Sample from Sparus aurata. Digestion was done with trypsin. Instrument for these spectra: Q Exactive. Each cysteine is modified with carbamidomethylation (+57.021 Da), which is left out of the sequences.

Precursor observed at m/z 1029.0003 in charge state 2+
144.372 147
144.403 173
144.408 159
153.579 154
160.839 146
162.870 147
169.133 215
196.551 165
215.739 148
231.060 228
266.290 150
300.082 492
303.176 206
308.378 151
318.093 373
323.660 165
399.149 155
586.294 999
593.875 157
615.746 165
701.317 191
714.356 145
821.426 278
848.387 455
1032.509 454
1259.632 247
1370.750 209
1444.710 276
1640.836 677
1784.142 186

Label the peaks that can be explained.
b2 231.060; b3-H2O 300.082; y2 303.176; b3 318.093; b4-H2O 399.149; y5 586.294; y6 701.317; y7 848.387; y9 1032.509; y11 1259.632; y13 1444.710; y15 1640.836

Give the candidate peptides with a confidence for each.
{"DDSVPVGQNLAIFDGPEQR": "99%"}

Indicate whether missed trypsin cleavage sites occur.
Missed sites: 0.

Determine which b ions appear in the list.
b2 and b3.

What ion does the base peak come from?
Identity of m/z 586.294: y5 - the last 5 residues (GPEQR), charge 1+.